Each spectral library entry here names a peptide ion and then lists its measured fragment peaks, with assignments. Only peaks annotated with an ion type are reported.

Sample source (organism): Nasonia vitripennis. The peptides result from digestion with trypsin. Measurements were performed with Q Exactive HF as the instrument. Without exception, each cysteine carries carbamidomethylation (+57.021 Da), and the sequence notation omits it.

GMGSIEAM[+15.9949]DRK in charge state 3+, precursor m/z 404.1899
765.354 20% y6
701.355 11% y6-CH4SO
636.310 22% y5
572.314 12% y5-CH4SO
565.273 16% y4
511.749 21% y9(2+)
501.276 5% y4-CH4SO
479.749 13% y9-CH4SO(2+)
439.724 7% y7(2+)
374.177 4% y6-H2O(2+)
303.214 11% y2
258.145 5% GSI internal
240.135 14% GSI-H2O internal
189.069 10% b2
161.074 37% a2
147.113 16% y1
130.086 7% y1-NH3
129.102 45% y1-H2O
104.053 14% imm(M)
102.055 9% imm(E)
86.097 100% imm(L/I)
84.081 53% imm(K-NH3)
Conf.: 99%